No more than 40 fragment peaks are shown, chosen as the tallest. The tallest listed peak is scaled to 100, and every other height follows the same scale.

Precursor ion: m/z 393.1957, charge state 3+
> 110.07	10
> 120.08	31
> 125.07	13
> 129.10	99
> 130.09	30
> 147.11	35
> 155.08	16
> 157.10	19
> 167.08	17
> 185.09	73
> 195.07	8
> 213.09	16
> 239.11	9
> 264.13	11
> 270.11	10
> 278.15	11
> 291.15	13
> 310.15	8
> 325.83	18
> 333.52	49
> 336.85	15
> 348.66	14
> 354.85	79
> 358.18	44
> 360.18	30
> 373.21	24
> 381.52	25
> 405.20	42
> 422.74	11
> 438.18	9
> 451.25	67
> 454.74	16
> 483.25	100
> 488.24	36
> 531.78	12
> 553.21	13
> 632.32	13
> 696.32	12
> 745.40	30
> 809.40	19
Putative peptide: DPGVLDRM(ox)MK - 90%; else DPGVLDRMM(ox)K - 5%
The fragments leave the site open.
Mods: oxidation on M8
Monoisotopic mass: 1176.5631 Da
From protein: Protein S100-A11 (S100A11, P31949)
Location: 56-65
Identified fragments (top candidate): 129.10 -> y1-18, 130.09 -> y1-17, 147.11 -> y1, 185.09 -> a2, 195.07 -> b2-18, 213.09 -> b2, 270.11 -> b3, 278.15 -> y2, 291.15 -> y4(2+), 348.66 -> y5(2+), 354.85 -> y9(3+), 373.21 -> y6-64(2+), 405.20 -> y6(2+), 422.74 -> y7-64(2+), 451.25 -> y8-64(2+), 454.74 -> y7(2+), 483.25 -> y8(2+), 531.78 -> y9(2+), 632.32 -> y5-64, 696.32 -> y5, 745.40 -> y6-64, 809.40 -> y6

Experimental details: The biological material was derived from Homo sapiens. Experimental condition: material: colorectal tissue, microdissected cells (FFPE); clinical group: adenoma. Proteins were cut into peptides with trypsin. MS2 fragmentation method: HCD.